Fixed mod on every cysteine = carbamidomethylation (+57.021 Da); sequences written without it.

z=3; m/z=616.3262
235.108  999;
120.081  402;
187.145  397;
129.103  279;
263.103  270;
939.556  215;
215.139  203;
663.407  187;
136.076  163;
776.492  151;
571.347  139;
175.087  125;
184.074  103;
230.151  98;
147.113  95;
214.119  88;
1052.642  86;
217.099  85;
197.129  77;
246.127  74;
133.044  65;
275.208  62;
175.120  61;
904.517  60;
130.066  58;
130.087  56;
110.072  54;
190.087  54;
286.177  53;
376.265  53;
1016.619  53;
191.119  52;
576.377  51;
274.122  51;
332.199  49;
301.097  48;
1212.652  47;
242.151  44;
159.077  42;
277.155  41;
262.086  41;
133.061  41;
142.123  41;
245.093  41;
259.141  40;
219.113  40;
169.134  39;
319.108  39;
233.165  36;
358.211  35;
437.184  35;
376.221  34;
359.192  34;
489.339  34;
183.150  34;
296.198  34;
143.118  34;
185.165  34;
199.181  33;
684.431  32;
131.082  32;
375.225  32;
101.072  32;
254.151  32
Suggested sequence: DFLTGTCLYLSSLTKK, probability 99%
Formula: C83H135N19O26S
Monoisotopic mass: 1845.9546 Da
Measured neutral mass: 1845.957 Da
Explained peaks: 147.113 is y1; 275.208 is y2; 489.339 is y4; 576.377 is y5; 663.407 is y6; 332.199 is y6^2; 776.492 is y7; 939.556 is y8; 1052.642 is y9; 1212.652 is y10; 263.103 is b2; 129.103 is y1-H2O; 130.087 is y1-NH3; 245.093 is b2-H2O; 235.108 is a2; 131.082 is int. TG-CO; 159.077 is int. TG; 187.145 is int. LT-CO; 197.129 is int. LT-H2O; 215.139 is int. LT; 230.151 is int. TK; 246.127 is int. CL-CO; 262.086 is int. TC; 274.122 is int. CL; 277.155 is int. LY; 301.097 is int. GTC-H2O; 319.108 is int. GTC; 437.184 is int. CLY; 120.081 is imm. F; 133.044 is imm. C(cam); 136.076 is imm. Y

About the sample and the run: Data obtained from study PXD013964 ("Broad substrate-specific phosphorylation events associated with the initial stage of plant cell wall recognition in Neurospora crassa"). The sample was obtained from Neurospora crassa. The sample: strain: FGSC 2489; genotype: wild type; medium: Vogel's salts, pre-grown on 2% sucrose; treatment: D-xylose; dose: 2 mM; time: 2 minute. Enzymatic digestion was performed using trypsin. Source instrument: Q Exactive.